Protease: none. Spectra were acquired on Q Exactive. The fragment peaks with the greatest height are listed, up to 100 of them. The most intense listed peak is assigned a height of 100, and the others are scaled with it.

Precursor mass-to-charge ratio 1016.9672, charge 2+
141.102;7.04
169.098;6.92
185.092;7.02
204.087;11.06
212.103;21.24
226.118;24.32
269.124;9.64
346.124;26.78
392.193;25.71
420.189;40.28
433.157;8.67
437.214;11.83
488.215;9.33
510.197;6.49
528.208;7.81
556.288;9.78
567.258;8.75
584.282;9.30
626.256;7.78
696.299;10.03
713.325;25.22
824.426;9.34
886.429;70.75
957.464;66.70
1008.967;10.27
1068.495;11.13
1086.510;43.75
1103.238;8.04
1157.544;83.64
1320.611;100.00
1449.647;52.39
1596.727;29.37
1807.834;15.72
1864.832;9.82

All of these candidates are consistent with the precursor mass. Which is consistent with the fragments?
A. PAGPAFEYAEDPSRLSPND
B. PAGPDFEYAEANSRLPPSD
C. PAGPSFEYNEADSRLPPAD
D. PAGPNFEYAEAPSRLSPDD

D; PAGPNFEYAEAPSRLSPDD. How many b and y ions match? 4 for A, 4 for B, 4 for C and 15 for D.

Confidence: 98%
Annotation: y3 346.124, y4 433.157, y8 886.429, y9 957.464, y10 1086.510, y11 1157.544, y12 1320.611, y13 1449.647, y14 1596.727, y17 1864.832, b2 169.098, b3 226.118, b5 437.214, b6 584.282, b7 713.325, y10-H2O 1068.495, b5-NH3 420.189, b6-NH3 567.258, b7-NH3 696.299, a2 141.102, a6 556.288, int PS 185.092, int PN 212.103, int GPN 269.124, int PNFE 488.215